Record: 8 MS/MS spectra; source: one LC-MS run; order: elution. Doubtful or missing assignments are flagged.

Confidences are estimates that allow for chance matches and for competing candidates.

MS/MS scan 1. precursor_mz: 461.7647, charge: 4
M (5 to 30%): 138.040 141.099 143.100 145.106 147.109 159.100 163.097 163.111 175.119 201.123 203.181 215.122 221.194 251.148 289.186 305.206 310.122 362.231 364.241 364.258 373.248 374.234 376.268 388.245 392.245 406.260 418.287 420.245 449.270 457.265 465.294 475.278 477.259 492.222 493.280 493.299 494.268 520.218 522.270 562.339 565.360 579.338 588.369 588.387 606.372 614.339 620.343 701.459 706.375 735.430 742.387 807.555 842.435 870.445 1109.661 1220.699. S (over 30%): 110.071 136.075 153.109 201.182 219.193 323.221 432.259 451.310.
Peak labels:
immonium H: 110.071
b1: 392.245
y1: 451.310
parent-18^4: 457.265
a2: 465.294
b2-18: 475.278
b2: 493.299
y2: 588.369
b3: 606.372
y3: 701.459
b4: 735.430
Call: (+304.21)-STIEVGDHLHK(+304.21)
Confidence: strong, 85%
Not ruled out: n/a
Mods: an iTRAQ 8-plex tag on the N-terminus and an iTRAQ 8-plex tag on K11
Bond coverage: 7 of 10
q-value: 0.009
Precursor neutral mass: 1843.030 Da
Residues the ladder does not order: V5-H8

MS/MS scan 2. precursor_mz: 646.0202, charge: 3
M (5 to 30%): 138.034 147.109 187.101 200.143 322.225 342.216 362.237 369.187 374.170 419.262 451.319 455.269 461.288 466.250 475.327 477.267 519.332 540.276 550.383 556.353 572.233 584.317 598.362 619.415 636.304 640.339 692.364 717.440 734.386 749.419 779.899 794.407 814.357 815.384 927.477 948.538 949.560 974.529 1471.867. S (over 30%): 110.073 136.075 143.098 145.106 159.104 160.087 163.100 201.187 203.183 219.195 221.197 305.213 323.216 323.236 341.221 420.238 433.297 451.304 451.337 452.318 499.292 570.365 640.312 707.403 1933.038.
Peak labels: nothing assigned
Call: unidentified
Precursor neutral mass: 1935.039 Da

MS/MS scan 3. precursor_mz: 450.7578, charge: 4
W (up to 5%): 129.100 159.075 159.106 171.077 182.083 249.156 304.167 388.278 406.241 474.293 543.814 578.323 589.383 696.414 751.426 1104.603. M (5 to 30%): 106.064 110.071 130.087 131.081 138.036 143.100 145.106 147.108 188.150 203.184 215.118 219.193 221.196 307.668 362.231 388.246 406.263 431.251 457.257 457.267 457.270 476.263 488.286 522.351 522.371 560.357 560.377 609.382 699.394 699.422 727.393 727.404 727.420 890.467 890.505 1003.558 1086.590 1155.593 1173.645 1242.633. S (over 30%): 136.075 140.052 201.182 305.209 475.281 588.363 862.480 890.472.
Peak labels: nothing assigned
Call: no confident match
Precursor neutral mass: 1799.002 Da

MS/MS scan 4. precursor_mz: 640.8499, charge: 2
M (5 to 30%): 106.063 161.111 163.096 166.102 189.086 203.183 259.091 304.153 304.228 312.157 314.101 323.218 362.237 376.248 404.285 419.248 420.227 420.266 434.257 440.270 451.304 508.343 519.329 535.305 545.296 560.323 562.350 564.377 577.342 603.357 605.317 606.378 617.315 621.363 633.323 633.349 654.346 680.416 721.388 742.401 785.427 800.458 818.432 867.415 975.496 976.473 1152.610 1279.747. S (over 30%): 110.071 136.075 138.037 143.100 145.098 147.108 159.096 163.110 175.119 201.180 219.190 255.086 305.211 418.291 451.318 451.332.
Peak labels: nothing assigned
Call: no confident match
Precursor neutral mass: 1279.685 Da

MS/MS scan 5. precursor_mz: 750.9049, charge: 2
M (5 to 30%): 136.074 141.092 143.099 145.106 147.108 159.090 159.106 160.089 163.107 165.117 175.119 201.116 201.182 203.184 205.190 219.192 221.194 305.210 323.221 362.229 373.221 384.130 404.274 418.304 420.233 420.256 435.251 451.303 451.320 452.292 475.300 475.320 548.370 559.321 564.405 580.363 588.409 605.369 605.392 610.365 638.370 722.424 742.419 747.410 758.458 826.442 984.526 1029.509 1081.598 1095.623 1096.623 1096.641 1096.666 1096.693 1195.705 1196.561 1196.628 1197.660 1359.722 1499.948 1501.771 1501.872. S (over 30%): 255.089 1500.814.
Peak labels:
y1: 175.119
intact tag: 305.210
b1: 420.233
b7: 1029.509
y10: 1081.598
parent: 1500.814
Call: (+304.21)-DNSGFGFLLAR
Confidence: very weak, 30%
Not ruled out: n/a
Precursor neutral mass: 1499.795 Da

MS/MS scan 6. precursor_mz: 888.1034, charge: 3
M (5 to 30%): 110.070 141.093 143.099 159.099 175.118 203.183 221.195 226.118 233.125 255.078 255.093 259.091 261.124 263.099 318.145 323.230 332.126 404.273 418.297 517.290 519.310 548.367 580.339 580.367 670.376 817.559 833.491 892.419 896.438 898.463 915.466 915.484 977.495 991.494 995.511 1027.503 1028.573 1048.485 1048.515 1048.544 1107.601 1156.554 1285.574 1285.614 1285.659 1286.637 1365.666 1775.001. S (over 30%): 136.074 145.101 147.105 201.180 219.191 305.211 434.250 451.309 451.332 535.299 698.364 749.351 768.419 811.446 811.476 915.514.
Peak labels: nothing assigned
Call: no peptide assigned
Precursor neutral mass: 2661.288 Da

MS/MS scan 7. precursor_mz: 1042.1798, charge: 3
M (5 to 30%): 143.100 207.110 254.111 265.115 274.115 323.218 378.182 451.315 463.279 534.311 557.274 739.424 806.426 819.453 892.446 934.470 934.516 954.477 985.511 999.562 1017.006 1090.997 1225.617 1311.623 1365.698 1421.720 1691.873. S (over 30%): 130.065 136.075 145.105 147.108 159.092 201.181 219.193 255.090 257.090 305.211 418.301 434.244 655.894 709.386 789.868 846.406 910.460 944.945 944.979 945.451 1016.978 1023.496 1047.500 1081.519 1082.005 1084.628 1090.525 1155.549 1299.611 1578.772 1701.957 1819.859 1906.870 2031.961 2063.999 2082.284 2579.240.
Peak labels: nothing assigned
Call: unknown
Precursor neutral mass: 3123.518 Da

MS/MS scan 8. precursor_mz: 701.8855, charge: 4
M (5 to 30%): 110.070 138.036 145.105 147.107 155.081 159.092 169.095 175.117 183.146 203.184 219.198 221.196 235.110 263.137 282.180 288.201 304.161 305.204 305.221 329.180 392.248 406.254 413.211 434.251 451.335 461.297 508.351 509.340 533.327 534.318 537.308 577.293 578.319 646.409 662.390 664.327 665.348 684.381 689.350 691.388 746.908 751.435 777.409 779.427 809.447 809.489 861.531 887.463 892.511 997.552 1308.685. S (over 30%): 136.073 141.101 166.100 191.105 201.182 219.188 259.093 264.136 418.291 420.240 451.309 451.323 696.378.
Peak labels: nothing assigned
Call: unassigned
Precursor neutral mass: 2803.513 Da

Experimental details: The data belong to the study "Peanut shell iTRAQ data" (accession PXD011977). The sample derives from Arachis hypogaea. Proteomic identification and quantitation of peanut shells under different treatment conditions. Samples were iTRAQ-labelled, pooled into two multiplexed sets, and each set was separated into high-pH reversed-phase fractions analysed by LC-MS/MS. Conditions of this sample: run type: fraction series; material: shell; extract: high-pH reversed-phase peptide fraction; itraq channels: mixed treatment conditions. Enzymatic digestion was performed using trypsin. Instrument for these spectra: TripleTOF 5600.